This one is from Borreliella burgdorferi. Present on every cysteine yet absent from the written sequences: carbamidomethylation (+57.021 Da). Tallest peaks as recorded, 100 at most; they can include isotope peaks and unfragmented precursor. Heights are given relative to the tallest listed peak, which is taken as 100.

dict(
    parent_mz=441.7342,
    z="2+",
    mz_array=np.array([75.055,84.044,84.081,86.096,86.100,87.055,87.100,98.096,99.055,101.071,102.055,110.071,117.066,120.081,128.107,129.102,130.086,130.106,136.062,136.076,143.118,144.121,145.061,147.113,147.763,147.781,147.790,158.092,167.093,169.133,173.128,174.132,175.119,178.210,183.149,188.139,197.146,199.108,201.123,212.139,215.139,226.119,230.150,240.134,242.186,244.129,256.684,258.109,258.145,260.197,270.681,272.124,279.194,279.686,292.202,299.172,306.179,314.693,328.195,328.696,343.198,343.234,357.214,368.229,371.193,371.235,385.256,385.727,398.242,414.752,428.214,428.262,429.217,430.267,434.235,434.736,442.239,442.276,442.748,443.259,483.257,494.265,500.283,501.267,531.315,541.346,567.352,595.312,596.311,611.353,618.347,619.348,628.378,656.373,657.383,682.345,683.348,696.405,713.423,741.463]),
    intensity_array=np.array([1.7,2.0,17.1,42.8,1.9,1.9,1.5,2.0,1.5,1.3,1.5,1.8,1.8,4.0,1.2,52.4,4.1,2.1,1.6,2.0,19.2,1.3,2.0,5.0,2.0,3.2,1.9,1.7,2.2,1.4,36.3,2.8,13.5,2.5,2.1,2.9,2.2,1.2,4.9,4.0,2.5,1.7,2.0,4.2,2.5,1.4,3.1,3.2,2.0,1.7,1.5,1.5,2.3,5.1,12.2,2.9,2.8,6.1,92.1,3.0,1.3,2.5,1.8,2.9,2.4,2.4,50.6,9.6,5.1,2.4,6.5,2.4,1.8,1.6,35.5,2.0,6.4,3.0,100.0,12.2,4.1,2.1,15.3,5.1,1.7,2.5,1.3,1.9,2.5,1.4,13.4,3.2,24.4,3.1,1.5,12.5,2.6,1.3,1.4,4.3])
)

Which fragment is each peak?
175.119	y1 +R
385.256	y3 +LP
500.283	y4 +N(deam)
628.378	y5 +K
314.693	y5++
158.092	y1-NH3
368.229	y3-NH3
483.257	y4-NH3
611.353	y5-NH3
306.179	y5-NH3++
357.214	internal KN(deam)L
84.081	immonium K-NH3
86.096	immonium L/I
87.100	immonium L/I isotope

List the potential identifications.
{"(ac)-E(pyro)TKN(deam)LPR": "probable, 90%"}